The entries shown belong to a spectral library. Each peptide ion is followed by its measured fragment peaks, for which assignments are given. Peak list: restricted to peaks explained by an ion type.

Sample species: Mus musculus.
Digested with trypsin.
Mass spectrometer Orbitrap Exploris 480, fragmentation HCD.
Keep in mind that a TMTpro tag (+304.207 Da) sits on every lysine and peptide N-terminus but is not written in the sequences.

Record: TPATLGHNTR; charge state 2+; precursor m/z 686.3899
110.072, int 186 Imm-H / 175.119, int 150 y(1) /
270.145, int 42 int(PAT) / 276.167, int 85 y(2) /
305.215, int 125 whole tag / 309.131, int 52 int(GHN) /
373.184, int 93 y(3)-NH3 / 378.268, int 151 a(1) /
390.210, int 47 y(3) / 406.263, int 558 b(1) /
510.244, int 89 y(4)-NH3 / 527.270, int 66 y(4) /
548.809, int 64 b(8)²⁺ / 567.266, int 94 y(5)-NH3 /
574.354, int 84 b(3) / 577.311, int 116 int(PATLGH) /
584.292, int 131 y(5) / 675.402, int 110 b(4) /
677.384, int 75 precursor-H2O²⁺ / 677.878, int 77 precursor-NH3²⁺ /
697.376, int 91 y(6) / 788.487, int 50 b(5) /
798.424, int 96 y(7) / 845.509, int 179 b(6) /
948.504, int 47 y(9)-H2O / 949.489, int 161 y(9)-NH3 /
966.515, int 999 y(9)
ID confidence: 0.99

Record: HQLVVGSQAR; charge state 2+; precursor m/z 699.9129
101.072, int 136 Imm-Q / 110.072, int 311 Imm-H /
112.088, int 138 Imm-R-NH3 / 158.093, int 178 y(1)-NH3 /
175.120, int 999 y(1) / 229.130, int 111 y(2)-NH3 /
305.215, int 660 whole tag / 374.216, int 89 y(3) /
414.279, int 515 a(1) / 442.275, int 729 b(1) /
461.248, int 122 y(4) / 469.793, int 86 b(6)²⁺ /
501.243, int 107 y(5)-NH3 / 518.270, int 344 y(5) /
570.334, int 475 b(2) / 600.311, int 111 y(6)-NH3 /
617.339, int 376 y(6) / 683.419, int 391 b(3) /
691.404, int 109 precursor-NH3²⁺ / 716.408, int 385 y(7) /
754.491, int 106 a(4) / 782.488, int 317 b(4) /
829.493, int 582 y(8) / 881.555, int 138 b(5) /
939.539, int 104 y(9)-H2O / 940.525, int 180 y(9)-NH3 /
957.551, int 784 y(9)
ID confidence: 0.98

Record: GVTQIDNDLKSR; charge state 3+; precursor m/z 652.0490
101.072, int 188 Imm-Q / 112.088, int 189 Imm-R-NH3 /
158.093, int 242 y(1)-NH3 / 175.120, int 912 y(1) /
212.104, int 152 int(TQ-H2O) / 230.114, int 176 int(TQ) /
262.152, int 249 y(2) / 305.215, int 617 whole tag /
362.237, int 553 b(1) / 404.274, int 657 y(4)²⁺ /
433.311, int 279 a(2) / 461.306, int 772 b(2) /
518.809, int 999 y(6)²⁺ / 544.343, int 277 b(3)-H2O /
562.354, int 466 b(3) / 672.404, int 161 b(4)-H2O /
690.414, int 709 b(4) / 747.419, int 279 y(10)²⁺ /
803.499, int 254 b(5) / 807.542, int 575 y(4) /
918.526, int 460 b(6) / 1036.613, int 584 y(6) /
1147.592, int 304 b(8) / 1151.641, int 631 y(7) /
1264.726, int 368 y(8) / 1392.778, int 182 y(9) /
1493.834, int 402 y(10)
ID confidence: 0.99

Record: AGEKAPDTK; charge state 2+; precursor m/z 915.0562
305.215, int 287 whole tag / 348.257, int 101 a(1) /
376.252, int 286 b(1) / 433.274, int 72 b(2) /
451.321, int 192 y(1) / 504.348, int 46 int(KA) /
533.333, int 50 b(5)²⁺ / 534.323, int 62 a(3) /
552.370, int 673 y(2) / 562.318, int 231 b(3) /
619.376, int 47 int(GEK) / 634.400, int 62 y(6)²⁺ /
639.374, int 166 b(7)²⁺ / 667.398, int 49 y(3) /
690.414, int 118 y(7)-NH3²⁺ / 716.430, int 43 int(KAPD) /
727.433, int 105 y(8)²⁺ / 746.441, int 49 y(4)-H2O /
764.451, int 999 y(4) / 835.489, int 337 y(5) /
906.050, int 97 precursor-H2O²⁺ / 966.628, int 176 a(4) /
994.622, int 622 b(4) / 1037.665, int 164 a(5) /
1065.660, int 702 b(5) / 1267.793, int 87 y(6) /
1277.741, int 429 b(7) / 1378.786, int 55 b(8) /
1453.857, int 128 y(8)
ID confidence: 0.99

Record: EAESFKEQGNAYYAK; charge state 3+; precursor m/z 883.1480
136.076, int 98 Imm-Y / 305.215, int 553 whole tag /
406.263, int 135 a(1) / 434.258, int 554 b(1) /
451.321, int 999 y(1) / 505.296, int 221 b(2) /
522.359, int 853 y(2) / 606.345, int 80 a(3) /
634.339, int 434 b(3) / 650.876, int 234 b(6)²⁺ /
685.423, int 745 y(3) / 715.398, int 275 b(7)²⁺ /
721.372, int 281 b(4) / 779.427, int 270 b(8)²⁺ /
807.939, int 148 b(9)²⁺ / 840.445, int 110 a(5) /
848.487, int 523 y(4) / 850.427, int 69 b(5)-H2O /
864.959, int 642 b(10)²⁺ / 868.441, int 190 b(5) /
877.475, int 221 precursor-NH3³⁺ / 890.501, int 77 y(10)²⁺ /
900.478, int 467 b(11)²⁺ / 919.524, int 263 y(5) /
973.498, int 68 b(12)-NH3²⁺ / 982.010, int 296 b(12)²⁺ /
1007.552, int 77 y(12)²⁺ / 1033.568, int 137 y(6) /
1063.541, int 177 b(13)²⁺ / 1090.591, int 304 y(7) /
1099.060, int 89 b(14)²⁺ / 1107.590, int 87 y(14)²⁺ /
1201.622, int 98 y(8)-NH3 / 1218.648, int 161 y(8) /
1347.690, int 153 y(9)
ID confidence: 0.99